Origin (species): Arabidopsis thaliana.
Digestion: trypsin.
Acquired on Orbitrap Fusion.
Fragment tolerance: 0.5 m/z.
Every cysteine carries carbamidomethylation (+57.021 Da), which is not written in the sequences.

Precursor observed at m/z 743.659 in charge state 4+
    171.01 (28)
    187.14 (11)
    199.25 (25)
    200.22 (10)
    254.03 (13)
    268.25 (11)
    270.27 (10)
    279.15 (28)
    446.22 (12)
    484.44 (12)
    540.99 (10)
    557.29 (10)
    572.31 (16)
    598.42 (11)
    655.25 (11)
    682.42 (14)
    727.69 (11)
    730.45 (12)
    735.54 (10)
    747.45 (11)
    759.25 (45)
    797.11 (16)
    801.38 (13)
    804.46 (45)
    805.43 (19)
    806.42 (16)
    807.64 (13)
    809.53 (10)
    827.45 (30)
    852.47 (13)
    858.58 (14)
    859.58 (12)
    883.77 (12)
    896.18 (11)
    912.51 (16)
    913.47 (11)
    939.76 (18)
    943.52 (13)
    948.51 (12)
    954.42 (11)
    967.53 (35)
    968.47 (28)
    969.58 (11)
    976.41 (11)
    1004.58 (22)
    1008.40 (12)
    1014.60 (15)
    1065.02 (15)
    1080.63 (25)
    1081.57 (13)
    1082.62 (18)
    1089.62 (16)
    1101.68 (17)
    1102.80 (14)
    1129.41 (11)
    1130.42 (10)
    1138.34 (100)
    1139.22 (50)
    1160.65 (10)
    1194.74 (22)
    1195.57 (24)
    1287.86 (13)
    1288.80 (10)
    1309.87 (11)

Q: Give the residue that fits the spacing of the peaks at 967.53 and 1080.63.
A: Subtraction gives 113.10, which matches the residue mass of leucine or isoleucine (L/I) (113.08).

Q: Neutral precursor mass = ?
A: The neutral mass is 2970.607 Da, from (m/z − 1.00728) × 4.

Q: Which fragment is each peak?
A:
  446.22 y4
  747.45 y7
  804.46 y8
  967.53 y9
  484.44 y9 2+
  1080.63 y10
  540.99 y10 2+
  1004.58 y19 2+
  1089.62 y21 2+
  1138.34 y22 2+
  759.25 y22 3+
  1194.74 y23 2+
  1287.86 y25 2+
  199.25 b2
  270.27 b3
  730.45 y7-NH3
  797.11 b16 2+ or y23 3+
  805.43 y8 isotope
  1081.57 y10 isotope

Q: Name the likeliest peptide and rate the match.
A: VVAQSVLPGILQGDKSDALLYGSVDNGKK, probability 99%

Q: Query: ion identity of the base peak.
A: m/z 1138.34 represents y22 2+, namely the last 22 residues (PGILQGDKSDALLYGSVDNGKK), charge 2+.

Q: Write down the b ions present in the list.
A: b2 and b3.

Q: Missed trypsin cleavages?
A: missed=2; after K15 and K28.